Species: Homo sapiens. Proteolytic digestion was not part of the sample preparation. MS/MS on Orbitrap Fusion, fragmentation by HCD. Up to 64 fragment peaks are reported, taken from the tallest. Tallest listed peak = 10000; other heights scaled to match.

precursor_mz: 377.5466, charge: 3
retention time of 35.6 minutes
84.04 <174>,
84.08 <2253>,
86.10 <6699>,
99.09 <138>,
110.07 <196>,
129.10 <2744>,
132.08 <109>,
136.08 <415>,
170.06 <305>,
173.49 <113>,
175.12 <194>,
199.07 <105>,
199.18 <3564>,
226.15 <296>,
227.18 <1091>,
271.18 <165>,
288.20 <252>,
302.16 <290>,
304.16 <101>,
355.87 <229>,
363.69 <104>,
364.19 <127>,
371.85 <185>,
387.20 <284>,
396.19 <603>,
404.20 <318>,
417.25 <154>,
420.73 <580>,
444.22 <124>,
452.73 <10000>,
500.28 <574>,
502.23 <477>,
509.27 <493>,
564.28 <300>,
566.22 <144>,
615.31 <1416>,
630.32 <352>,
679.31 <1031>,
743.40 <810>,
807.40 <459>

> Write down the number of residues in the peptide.
It has 9 residues.

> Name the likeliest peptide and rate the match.
  LLPKDM[+15.9949]ERL, almost certain

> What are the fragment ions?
{"y2": 288.20, "y3": 417.25, "y4": 564.28, "y5": 679.31, "y6": 807.40, "y6(2+)": 404.20, "y7(2+)": 452.73, "y7(3+)": 302.16, "y8(2+)": 509.27, "b2": 227.18, "y2-NH3": 271.18, "y4-CH4SO": 500.28, "y5-CH4SO": 615.31, "y6-CH4SO": 743.40, "y7-CH4SO(2+)": 420.73, "a2": 199.18, "internal PK": 226.15, "imm E-H2O": 84.04, "imm K-NH3": 84.08, "imm L/I": 86.10}